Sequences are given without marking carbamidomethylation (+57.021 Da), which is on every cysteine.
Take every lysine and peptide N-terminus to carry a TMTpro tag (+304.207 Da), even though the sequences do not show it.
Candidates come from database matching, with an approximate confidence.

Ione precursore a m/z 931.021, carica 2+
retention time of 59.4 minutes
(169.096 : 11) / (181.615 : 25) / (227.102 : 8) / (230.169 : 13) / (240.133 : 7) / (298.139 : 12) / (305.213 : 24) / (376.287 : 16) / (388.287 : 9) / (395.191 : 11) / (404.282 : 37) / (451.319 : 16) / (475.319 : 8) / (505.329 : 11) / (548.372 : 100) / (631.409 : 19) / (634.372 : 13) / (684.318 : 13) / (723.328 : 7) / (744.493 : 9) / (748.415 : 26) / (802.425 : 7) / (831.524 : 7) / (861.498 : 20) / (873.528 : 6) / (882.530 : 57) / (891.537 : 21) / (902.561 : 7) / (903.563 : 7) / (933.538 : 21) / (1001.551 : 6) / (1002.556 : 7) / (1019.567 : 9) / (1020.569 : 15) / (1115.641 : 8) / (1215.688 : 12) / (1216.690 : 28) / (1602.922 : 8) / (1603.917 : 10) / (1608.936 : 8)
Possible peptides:
#1 VTENLASLT(+79.97)PK | 99%
Formula: C67[13C]14H140N15[15N]4O27P
Theoretical neutral mass: 1860.0255 Da
Intensity explained: 53%
Backbone bonds with an ion: 8 of 10
From protein: Splicing factor ESS-2 homolog (ESS2, Q96DF8)
Protein positions: 378-388
Measured neutral mass: 1860.027 Da
Order not fixed by the main ion series: A6-S7, L8-T9
What each peak is:
305.213: whole tag
376.287: a1
404.282: b1
451.319: y1
505.329: b2
548.372: y2
631.409: y3-H3PO4
634.372: b3
744.493: y4-H3PO4
748.415: b4
831.524: y5-H3PO4
861.498: b5
902.561: y6-H3PO4
903.563: y6-H3PO4 isotope
1001.551: b7-H2O
1002.556: b7-H2O isotope
1019.567: b7
1215.688: b9-H3PO4

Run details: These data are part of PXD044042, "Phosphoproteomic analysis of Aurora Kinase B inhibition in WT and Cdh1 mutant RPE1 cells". Organism: Homo sapiens. Conditions of this sample: strain: RPE1; material: cells; tmt mix: wild type and Cdh1 mutant, barasertib and untreated. The proteins were cleaved with trypsin. Data were collected with HCD fragmentation on Orbitrap Eclipse.